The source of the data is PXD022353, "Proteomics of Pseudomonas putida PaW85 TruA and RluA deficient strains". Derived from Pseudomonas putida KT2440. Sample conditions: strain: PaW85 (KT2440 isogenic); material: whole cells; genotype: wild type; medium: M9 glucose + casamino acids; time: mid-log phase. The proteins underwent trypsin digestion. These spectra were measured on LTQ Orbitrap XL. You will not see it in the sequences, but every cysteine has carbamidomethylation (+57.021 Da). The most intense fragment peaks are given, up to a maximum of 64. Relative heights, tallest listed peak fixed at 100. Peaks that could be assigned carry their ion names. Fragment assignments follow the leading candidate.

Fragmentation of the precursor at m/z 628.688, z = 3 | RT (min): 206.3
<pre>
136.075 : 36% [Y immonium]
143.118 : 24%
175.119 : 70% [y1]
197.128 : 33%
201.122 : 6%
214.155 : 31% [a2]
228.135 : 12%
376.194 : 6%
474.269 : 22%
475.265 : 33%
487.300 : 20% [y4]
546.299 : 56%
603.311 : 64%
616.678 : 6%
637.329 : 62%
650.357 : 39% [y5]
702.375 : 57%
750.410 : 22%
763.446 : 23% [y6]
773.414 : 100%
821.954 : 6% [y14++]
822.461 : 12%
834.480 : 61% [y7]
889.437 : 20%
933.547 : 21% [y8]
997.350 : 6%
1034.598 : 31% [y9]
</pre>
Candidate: QLLNLMHTVALYQAIR
Confidence: 0.99
Elemental formula: C85H142N24O22S
Calculated monoisotopic mass: 1883.0451 Da
Share of listed intensity explained: 38%
Bond coverage: 8 of 15
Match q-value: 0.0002
Taxon: Pseudomonas putida
Observed mass: 1883.042 Da
Stretches of unproven order: Q1-L2, L3-H7, Q13-I15
Apparently also in the isolation window: GLNGADAVLALDDIAVSNR (3+, m/z 628.66): y3 376.194, y4 475.265, y5 546.299, y8 889.437